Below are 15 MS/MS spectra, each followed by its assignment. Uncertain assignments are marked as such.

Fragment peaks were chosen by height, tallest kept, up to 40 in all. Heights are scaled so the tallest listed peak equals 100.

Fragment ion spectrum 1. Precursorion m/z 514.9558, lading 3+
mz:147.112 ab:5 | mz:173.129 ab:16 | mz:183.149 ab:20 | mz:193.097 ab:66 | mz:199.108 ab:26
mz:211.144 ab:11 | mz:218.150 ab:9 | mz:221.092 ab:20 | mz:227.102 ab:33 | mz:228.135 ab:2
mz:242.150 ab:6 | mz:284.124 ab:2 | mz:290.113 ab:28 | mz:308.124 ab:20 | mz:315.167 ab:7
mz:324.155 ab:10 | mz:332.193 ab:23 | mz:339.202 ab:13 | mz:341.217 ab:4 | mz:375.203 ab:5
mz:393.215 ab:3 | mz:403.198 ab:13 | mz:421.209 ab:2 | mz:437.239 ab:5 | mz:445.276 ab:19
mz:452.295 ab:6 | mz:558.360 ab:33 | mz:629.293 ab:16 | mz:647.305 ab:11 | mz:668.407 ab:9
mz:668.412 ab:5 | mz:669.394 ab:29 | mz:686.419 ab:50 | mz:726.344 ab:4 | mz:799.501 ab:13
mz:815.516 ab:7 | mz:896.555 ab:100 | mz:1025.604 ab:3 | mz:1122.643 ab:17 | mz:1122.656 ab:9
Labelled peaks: 896.555 [y8] | 193.097 [a2] | 686.419 [y6] | 558.360 [y5] | 227.102 [int(PE)] | 669.394 [y6-NH3] | 290.113 [b3-H2O] | 199.108 [int(PE-CO)] | 332.193 [y3] | 221.092 [b2] | 183.149 [int(LP-CO)] | 308.124 [b3] | 445.276 [y4] | 629.293 [b6-H2O] | 799.501 [y7] | 339.202 [int(PIQ)] | 403.198 [b4-H2O] | 211.144 [int(LP)] | 647.305 [b6] | 324.155 [int(PEP)] | 218.150 [y2] | 1122.656 [y10] | 315.167 [y3-NH3] | 242.150 [int(IQ)] | 437.239 [int(LPEP)] | 147.112 [y1] | 341.217 [int(LLN)] | 726.344 [b7-H2O] | 1025.604 [y9] | 393.215 [a4] | 421.209 [b4] | 228.135 [int(LN)]
Sequences that fit:
- GYSLPEPIQLLNAK (firm)
Precursor mass error: +0.1 ppm; Intensity explained: 90%; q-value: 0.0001; Residues the ladder does not order: G1-Y2

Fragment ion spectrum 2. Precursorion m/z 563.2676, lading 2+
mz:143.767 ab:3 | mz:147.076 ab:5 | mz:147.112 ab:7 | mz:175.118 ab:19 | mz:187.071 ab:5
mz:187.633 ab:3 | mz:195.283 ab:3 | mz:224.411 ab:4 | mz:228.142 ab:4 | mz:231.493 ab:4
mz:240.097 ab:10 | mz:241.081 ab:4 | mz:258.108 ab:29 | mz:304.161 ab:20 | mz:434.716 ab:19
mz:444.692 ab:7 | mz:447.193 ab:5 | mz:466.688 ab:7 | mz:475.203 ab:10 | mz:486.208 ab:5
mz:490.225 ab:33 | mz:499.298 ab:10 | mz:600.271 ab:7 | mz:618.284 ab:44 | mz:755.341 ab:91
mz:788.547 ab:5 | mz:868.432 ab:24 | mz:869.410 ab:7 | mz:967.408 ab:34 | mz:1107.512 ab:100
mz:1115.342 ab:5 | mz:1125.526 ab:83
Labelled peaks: 755.341 [y6] | 1125.526 [p] | 618.284 [y5] | 490.225 [y4] | 258.108 [b2] | 868.432 [y7] | 304.161 [y2] | 175.118 [y1] | 434.716 [y7++] | 240.097 [b2-H2O] | 600.271 [y5-H2O] | 187.071 [int(GE)] | 241.081 [b2-NH3]
Sequences that fit:
- EQIHQGEER (firm)
Precursor mass error: -0.4 ppm; Intensity explained: 63%; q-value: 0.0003; Residues the ladder does not order: E1-Q2, G6-E7

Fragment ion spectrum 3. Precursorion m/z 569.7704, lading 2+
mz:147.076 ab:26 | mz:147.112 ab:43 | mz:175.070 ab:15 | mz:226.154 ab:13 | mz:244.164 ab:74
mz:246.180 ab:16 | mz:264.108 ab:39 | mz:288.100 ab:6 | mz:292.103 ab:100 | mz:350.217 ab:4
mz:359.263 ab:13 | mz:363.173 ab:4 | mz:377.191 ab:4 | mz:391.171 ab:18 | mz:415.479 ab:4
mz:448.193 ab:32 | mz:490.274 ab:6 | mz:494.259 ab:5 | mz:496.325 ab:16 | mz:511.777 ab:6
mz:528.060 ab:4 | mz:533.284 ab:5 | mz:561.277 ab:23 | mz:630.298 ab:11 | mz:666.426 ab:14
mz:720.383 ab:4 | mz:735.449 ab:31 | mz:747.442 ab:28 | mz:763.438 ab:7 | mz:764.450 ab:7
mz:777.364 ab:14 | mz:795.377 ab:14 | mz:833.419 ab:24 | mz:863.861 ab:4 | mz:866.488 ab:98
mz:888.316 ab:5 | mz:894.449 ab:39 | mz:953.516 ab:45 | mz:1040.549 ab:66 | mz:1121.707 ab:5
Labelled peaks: -
Sequences that fit: unknown

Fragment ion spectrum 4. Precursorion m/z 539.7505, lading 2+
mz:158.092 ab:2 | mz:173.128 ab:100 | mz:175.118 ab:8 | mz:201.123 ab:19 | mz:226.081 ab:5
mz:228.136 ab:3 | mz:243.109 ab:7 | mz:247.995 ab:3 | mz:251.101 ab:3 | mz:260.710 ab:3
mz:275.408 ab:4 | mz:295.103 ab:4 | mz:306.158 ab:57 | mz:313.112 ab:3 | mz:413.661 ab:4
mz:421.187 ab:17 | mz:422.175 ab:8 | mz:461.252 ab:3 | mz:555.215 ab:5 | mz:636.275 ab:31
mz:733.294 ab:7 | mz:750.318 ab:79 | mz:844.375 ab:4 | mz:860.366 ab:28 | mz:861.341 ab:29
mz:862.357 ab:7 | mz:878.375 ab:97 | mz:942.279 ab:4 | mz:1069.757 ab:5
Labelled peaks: -
Sequences that fit: none found

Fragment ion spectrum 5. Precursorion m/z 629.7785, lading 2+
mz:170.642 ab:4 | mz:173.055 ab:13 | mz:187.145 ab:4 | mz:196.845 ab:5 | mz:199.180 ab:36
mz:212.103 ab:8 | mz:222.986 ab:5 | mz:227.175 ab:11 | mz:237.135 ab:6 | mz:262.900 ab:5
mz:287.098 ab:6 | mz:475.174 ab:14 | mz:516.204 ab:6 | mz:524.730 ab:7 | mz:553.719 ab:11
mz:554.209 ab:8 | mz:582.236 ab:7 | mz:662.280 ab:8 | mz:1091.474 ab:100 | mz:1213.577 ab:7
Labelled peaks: -
Sequences that fit: no peptide assigned

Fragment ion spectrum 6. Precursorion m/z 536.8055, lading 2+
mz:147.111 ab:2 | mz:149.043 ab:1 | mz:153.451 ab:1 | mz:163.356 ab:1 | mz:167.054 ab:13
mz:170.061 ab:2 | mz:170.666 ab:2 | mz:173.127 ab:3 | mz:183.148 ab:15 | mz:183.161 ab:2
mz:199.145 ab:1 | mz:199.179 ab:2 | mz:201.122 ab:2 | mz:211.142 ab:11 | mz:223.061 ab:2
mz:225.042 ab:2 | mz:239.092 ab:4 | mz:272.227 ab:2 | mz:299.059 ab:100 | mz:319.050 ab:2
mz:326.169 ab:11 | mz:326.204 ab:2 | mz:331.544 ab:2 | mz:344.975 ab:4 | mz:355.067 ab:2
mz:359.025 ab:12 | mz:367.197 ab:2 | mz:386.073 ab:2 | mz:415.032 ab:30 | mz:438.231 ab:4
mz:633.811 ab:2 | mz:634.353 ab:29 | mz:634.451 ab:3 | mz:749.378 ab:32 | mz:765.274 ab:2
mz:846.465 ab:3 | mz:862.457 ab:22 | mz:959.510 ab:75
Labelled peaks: -
Sequences that fit: no reliable match

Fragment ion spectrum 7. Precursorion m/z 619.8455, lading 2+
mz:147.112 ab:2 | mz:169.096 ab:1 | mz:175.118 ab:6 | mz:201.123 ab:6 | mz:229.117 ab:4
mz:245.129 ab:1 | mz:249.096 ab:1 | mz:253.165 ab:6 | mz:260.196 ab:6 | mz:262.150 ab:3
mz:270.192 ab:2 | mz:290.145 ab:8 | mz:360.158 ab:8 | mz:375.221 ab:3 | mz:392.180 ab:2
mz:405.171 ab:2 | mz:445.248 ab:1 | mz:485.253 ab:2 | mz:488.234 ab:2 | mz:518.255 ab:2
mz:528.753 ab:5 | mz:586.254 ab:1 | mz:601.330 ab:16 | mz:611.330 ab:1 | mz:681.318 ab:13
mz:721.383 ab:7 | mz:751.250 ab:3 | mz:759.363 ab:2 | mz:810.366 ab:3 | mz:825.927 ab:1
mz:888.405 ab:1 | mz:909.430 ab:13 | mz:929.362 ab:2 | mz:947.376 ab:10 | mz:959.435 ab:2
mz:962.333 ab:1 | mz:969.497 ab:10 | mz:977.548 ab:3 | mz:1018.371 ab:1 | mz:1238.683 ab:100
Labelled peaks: -
Sequences that fit: no reliable match

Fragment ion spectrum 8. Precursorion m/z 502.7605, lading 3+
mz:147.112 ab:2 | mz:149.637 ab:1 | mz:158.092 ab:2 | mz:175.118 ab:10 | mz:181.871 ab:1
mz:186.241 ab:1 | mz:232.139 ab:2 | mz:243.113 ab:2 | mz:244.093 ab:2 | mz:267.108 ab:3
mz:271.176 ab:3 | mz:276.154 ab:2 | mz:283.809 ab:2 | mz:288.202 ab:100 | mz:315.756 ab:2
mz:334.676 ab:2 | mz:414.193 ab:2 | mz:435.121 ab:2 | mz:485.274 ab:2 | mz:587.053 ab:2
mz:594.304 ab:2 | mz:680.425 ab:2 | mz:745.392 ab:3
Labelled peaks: -
Sequences that fit: not identified

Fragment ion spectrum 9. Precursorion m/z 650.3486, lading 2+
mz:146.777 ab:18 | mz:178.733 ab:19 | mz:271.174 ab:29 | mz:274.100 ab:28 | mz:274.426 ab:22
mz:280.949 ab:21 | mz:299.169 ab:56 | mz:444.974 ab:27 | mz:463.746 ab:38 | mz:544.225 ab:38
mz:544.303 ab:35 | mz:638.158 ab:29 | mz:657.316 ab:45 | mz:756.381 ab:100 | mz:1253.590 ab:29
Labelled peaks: -
Sequences that fit: no reliable match

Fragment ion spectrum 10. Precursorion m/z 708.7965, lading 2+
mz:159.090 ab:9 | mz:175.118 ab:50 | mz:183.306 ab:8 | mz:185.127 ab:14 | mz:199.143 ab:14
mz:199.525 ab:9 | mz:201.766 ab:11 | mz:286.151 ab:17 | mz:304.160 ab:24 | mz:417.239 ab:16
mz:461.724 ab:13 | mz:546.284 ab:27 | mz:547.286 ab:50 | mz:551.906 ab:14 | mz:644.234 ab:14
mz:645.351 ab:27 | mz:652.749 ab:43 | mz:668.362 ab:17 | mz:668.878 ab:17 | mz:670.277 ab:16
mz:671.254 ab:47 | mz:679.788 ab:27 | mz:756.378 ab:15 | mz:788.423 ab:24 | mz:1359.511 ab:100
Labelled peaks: -
Sequences that fit: no confident match

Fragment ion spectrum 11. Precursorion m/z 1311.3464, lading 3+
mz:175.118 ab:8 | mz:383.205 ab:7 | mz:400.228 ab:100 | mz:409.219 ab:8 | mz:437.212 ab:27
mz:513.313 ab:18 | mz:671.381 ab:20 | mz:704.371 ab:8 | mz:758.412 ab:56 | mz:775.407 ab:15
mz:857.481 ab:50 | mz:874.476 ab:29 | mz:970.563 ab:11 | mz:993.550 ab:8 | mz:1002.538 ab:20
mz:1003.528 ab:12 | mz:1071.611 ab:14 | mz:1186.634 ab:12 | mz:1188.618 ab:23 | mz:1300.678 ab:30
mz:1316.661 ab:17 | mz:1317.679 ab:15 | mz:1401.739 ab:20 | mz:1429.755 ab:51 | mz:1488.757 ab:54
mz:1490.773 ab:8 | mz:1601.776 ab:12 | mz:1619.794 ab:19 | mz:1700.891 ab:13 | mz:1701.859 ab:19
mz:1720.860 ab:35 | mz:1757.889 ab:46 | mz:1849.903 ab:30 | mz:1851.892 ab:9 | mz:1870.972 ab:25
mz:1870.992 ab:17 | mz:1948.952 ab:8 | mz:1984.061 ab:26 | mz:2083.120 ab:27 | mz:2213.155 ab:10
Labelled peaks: 400.228 [y3] | 758.412 [y7] | 1488.757 [y14] | 1429.755 [b14] | 857.481 [y8] | 1757.889 [b18] | 1720.860 [y16] | 1849.903 [y17] | 1300.678 [y12] | 874.476 [b9] | 2083.120 [b21] | 437.212 [b4] | 1984.061 [b20] | 1870.972 [b19] | 1188.618 [b11] | 671.381 [y6] | 1401.739 [y13] | 1002.538 [b10] | 1701.859 [b34-NH3++] | 1619.794 [y15] | 513.313 [y4] | 1316.661 [b13] | 775.407 [b8] | 1071.611 [y10] | 1186.634 [y11] | 970.563 [y9] | 704.371 [b7] | 175.118 [y1] | 1948.952 [y18] | 409.219 [a4] | 383.205 [y3-NH3]
Sequences that fit:
- HEGLPGLAVQWGAIGDVGILVETMSTNDTIVSGTLPQR (firm)
Precursor mass error: +0.6 ppm; Intensity explained: 89%; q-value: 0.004; Residues the ladder does not order: H1-L4, P5-L7, G12-A13, G15-G18, G33-T34, P36-Q37

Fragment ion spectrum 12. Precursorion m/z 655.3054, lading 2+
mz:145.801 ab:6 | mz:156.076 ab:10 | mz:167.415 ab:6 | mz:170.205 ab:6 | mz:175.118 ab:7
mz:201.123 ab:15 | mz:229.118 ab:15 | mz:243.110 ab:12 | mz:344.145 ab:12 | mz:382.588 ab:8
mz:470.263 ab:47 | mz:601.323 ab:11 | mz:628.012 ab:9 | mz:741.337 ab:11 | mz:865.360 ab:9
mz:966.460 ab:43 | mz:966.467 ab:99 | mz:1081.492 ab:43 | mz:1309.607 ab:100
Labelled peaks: -
Sequences that fit: no reliable match

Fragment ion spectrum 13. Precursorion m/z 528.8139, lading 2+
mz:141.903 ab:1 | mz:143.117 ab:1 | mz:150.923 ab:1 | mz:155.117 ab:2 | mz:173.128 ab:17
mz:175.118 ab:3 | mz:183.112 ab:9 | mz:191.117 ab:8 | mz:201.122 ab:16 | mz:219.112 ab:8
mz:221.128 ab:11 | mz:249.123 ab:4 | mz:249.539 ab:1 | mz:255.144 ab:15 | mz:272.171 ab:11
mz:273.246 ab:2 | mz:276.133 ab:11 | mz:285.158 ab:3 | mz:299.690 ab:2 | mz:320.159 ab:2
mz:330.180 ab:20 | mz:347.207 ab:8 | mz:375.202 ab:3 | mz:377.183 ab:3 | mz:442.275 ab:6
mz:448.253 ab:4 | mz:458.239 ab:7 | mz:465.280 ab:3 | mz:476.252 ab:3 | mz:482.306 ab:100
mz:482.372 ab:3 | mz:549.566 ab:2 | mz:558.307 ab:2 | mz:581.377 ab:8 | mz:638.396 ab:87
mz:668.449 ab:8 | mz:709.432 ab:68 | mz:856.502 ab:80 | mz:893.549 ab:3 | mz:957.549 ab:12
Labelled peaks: 482.306 [y4] | 255.144 [y2-NH3] | 272.171 [y2] | 276.133 [b2] | 581.377 [y5] | 458.239 [b4-H2O] | 175.118 [y1] | 476.252 [b4] | 465.280 [y4-NH3]
Sequences that fit:
- M(+15.99)KLSVLPPR (tentative)

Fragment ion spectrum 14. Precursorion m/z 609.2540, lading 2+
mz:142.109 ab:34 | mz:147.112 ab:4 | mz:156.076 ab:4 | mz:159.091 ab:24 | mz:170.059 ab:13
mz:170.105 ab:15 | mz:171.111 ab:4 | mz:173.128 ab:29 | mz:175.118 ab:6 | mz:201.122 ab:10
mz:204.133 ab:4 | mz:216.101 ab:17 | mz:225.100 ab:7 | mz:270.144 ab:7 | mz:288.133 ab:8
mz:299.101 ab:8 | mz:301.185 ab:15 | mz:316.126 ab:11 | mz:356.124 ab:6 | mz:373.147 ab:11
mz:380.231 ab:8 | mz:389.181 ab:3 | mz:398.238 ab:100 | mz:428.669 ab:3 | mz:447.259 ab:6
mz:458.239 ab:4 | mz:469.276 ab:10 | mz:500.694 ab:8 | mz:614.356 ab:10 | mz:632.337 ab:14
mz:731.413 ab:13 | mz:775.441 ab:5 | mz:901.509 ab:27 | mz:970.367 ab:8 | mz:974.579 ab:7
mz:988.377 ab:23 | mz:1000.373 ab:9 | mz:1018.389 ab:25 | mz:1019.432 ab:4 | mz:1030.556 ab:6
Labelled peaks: -
Sequences that fit: not identified

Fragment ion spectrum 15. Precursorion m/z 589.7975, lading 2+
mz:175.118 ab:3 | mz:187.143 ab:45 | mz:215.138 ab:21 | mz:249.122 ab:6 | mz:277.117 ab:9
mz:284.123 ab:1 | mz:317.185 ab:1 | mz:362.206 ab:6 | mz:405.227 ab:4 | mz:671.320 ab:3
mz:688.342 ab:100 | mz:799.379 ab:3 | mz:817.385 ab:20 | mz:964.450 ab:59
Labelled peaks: -
Sequences that fit: unassigned

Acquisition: Taxonomy: Homo sapiens. The study develops a BioID proximity-labelling design for endogenous p53 in which a T2A-BirA* module is knocked into the TP53 locus and a base editor converts T2A cleavage into a p53-BirA* fusion, giving isogenic control and bait populations. Endogenous-design samples are compared with forced overexpression of p53-BirA* and parental controls by label-free quantification after doxorubicin treatment, in biological triplicate. Digest: trypsin. Spectrometer: Q Exactive. Fragment peaks have been charge-reduced to 1+ wherever their charge could be determined.